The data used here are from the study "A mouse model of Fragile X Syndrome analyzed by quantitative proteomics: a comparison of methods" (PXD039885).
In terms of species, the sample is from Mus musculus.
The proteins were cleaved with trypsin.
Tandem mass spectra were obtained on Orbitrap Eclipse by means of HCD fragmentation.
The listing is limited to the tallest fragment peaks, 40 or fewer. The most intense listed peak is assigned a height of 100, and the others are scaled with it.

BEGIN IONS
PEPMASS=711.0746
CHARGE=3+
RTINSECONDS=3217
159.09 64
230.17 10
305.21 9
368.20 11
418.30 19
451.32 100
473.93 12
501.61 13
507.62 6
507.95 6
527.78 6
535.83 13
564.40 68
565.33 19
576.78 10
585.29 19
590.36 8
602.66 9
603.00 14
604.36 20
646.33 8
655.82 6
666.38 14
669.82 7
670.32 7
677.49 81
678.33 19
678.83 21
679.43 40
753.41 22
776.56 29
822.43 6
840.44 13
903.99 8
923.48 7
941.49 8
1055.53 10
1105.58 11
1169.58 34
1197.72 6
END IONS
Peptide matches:
1. [TMTpro]-LM[Oxidation]TSSTNNWVLIK[TMTpro] (almost certain, 99%)
Modifications: a TMTpro tag on the N-terminus, oxidation on M2 and a TMTpro tag on K13 | Elemental formula: C83[13C]14H161N19[15N]4O27S | Precursor error: +0.7 ppm | Bond coverage: 12 of 12 | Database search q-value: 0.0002 | Protein: AP-3 complex subunit delta-1 (Ap3d1, O54774) | Protein positions: 228-240 | Organism: Mus musculus | Measured neutral mass: 2130.202 Da
Assignments:
* 451.32 = y1
* 564.40 = y2
* 677.49 = y3
* 776.56 = y4
* 418.30 = b1
* 565.33 = b2
* 666.38 = b3
* 753.41 = b4
* 840.44 = b5
* 941.49 = b6
* 1055.53 = b7
* 1169.58 = b8
* 822.43 = b5-H2O
* 923.48 = b6-H2O
* 1105.58 = b8-CH4SO
* 159.09 = imm W
* 305.21 = whole tag